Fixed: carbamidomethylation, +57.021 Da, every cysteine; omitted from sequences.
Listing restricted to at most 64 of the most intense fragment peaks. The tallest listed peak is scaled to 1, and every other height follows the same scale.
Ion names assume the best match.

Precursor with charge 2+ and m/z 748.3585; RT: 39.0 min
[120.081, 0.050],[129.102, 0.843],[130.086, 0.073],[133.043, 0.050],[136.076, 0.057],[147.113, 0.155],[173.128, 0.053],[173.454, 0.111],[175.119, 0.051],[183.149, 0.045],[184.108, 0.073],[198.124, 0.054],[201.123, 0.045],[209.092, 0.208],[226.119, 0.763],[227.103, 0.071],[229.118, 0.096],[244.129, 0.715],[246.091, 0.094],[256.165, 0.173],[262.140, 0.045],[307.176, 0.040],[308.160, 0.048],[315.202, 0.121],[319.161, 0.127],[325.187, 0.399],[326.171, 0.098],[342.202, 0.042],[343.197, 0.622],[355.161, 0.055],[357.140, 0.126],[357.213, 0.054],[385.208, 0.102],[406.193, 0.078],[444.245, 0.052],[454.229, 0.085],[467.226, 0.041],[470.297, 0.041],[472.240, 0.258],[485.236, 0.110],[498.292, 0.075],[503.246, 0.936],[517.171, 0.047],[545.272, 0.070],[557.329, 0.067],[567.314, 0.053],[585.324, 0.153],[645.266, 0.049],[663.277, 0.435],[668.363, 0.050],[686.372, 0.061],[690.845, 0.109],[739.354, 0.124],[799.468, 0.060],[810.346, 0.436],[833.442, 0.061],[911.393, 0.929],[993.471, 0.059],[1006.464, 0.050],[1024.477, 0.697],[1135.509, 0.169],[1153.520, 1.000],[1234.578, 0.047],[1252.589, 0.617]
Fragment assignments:
- 120.081: imm F
- 129.102: y1-H2O
- 130.086: y1-NH3
- 133.043: imm C(cam)
- 147.113: y1
- 201.123: int VE-CO
- 226.119: b2-H2O
- 227.103: b2-NH3
- 229.118: int VE
- 244.129: b2
- 262.140: y2
- 315.202: a3
- 319.161: y3
- 325.187: b3-H2O
- 326.171: b3-NH3
- 342.202: int VEL
- 343.197: b3
- 357.140: int PSGD
- 357.213: int KVE
- 406.193: y4
- 444.245: a4
- 454.229: b4-H2O
- 470.297: int KVEL
- 472.240: b4
- 485.236: y5-H2O
- 503.246: y5
- 557.329: a5
- 567.314: b5-H2O
- 585.324: b5
- 645.266: y6-H2O
- 663.277: y6
- 668.363: b6-H2O
- 686.372: b6
- 690.845: y12++
- 739.354: p-H2O++
- 810.346: y7
- 833.442: b7
- 911.393: y8
- 993.471: b8
- 1006.464: y9-H2O
- 1024.477: y9
- 1135.509: y10-H2O
- 1153.520: y10
- 1234.578: b11
- 1252.589: y11
Sequence: DKVELTFCPSGDK
Chance of being right: 99%
Modified residues: only the fixed ones
Formula: C64H102N16O23S
Error: +0.0 ppm
Bonds covered: 12 of 12
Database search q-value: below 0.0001

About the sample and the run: Species listed for the study: Sulfurospirillum multivorans and Sulfurospirillum cavolei NBRC 109482. The peptides come from proteins digested with trypsin. Spectra from Orbitrap Fusion, fragmentation method HCD.